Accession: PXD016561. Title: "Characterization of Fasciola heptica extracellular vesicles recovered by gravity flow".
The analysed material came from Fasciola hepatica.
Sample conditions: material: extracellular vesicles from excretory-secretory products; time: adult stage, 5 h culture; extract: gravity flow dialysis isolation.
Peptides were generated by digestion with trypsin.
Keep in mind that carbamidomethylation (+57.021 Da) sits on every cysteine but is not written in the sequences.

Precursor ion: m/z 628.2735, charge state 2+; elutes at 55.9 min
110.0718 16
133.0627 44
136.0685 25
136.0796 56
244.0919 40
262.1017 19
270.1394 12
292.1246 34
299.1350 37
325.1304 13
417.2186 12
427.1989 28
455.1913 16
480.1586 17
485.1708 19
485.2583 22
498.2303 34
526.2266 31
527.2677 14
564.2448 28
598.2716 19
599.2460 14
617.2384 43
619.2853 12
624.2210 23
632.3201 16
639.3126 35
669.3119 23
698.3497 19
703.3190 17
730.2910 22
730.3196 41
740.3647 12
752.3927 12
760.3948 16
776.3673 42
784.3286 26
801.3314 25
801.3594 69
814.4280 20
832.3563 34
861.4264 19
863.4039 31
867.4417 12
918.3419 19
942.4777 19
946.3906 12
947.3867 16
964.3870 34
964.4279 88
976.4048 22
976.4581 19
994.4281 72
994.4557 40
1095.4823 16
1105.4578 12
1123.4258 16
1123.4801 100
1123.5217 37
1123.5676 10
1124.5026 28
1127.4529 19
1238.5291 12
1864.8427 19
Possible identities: {"GAYYALHSMEN": 0.99}
PTMs: none | Molecular formula: C55H78N14O18S | Precursor error: -1.2 ppm | Explained intensity: 49% | From protein: ATP binding cassette subfamily B MDR TAP (D915_007681, A0A4E0R4E4) | Protein positions: 1238-1248 | Protein's organism: Fasciola hepatica | Measured neutral mass: 1254.532 Da
Identified fragments: 110.07 -> imm H, 133.06 -> y1, 244.09 -> y2-H2O, 262.10 -> y2, 292.12 -> b3, 427.20 -> a4, 455.19 -> b4, 498.23 -> a5, 526.23 -> b5, 564.24 -> y9^2, 617.24 -> y5, 639.31 -> b6, 730.32 -> y6, 776.37 -> b7, 784.33 -> y7-NH3, 801.36 -> y7, 863.40 -> b8, 946.39 -> y8-H2O, 947.39 -> y8-NH3, 964.43 -> y8, 994.46 -> b9, 1105.46 -> b10-H2O, 1123.48 -> b10